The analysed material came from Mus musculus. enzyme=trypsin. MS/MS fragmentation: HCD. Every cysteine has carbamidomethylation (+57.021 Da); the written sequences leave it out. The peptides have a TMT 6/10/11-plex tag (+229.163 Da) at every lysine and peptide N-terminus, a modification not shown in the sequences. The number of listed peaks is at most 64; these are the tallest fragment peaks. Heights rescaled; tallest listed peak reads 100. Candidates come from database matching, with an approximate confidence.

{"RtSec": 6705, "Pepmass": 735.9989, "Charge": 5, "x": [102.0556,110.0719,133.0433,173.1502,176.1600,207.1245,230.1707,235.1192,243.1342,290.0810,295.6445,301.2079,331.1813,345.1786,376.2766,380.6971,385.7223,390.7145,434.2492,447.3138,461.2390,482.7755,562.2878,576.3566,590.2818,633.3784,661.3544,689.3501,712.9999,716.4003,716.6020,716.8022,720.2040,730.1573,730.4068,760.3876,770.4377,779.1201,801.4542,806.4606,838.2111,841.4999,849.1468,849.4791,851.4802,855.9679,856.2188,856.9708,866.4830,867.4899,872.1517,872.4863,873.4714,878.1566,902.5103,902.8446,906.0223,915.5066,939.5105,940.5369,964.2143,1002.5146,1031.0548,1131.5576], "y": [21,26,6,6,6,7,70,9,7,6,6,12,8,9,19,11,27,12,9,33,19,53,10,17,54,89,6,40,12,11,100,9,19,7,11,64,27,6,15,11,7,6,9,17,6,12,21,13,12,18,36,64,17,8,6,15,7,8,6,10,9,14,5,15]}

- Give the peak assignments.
  376.2766: y1, 447.3138: y2, 576.3566: y3, 633.3784: y4, 770.4377: y5, 385.7223: y5^2+, 867.4899: y6, 434.2492: y6^2+, 482.7755: y7^2+, 849.1468: y16^3+, 301.2079: b1, 461.2390: b2, 590.2818: b3, 689.3501: b4, 760.3876: b5, 873.4714: b6, 1002.5146: b7, 1131.5576: b8, 801.4542: b10^2+, 915.5066: b12^2+, 849.4791: y6-18, 939.5105: y13-98^2+, 562.2878: a3, 661.3544: a4, 716.4003: precursor-98^5+, 207.1245: internal PH-28, 235.1192: internal PH, 243.1342: internal LE, 290.0810: internal CE, 102.0556: imm E, 110.0719: imm H, 133.0433: imm C(cam), 230.1707: tag ion

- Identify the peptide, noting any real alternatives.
  ACEVALEEIKVET(+79.97)EKQSPPHGEAK
Est. probability: 0.85
Other possibilities: ACEVALEEIKVETEKQS(+79.97)PPHGEAK [0.15]
Too few site-determining ions to place the modification firmly.

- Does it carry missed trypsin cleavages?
  2 in total, after K10 and K15.

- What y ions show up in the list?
  y1, y2, y3, y4, y5, y6, y7 and y16.